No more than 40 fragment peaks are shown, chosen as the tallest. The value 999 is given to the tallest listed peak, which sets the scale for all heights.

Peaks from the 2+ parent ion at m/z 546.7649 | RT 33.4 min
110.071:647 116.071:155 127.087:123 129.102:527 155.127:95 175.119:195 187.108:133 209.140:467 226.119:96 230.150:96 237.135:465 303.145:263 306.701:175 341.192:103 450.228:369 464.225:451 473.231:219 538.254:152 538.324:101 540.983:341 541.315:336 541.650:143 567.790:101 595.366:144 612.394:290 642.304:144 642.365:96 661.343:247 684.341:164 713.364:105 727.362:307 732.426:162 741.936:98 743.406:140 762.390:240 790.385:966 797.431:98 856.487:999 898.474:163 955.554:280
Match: RYVGGQEHF
Probability correct: 90%
Theoretical neutral mass: 1091.5148 Da
Error: +0.4 ppm
Taxon: Homo sapiens
Observed mass: 1091.515 Da
Ion assignments: 303.145 y(2), 661.343 b(6), 790.385 b(7), 464.225 b(8) 2+, 762.390 a(7), 538.254 precursor-NH3 2+, 110.071 H immonium

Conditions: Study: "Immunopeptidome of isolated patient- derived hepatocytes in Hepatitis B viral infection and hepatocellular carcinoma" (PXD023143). Taxon: Homo sapiens. Sample conditions: extract: HLA-I bound peptides (immunoprecipitation). Digestion: none; peptides measured without protease treatment. The measurements used Orbitrap Fusion Lumos as the mass spectrometer and HCD for fragmentation.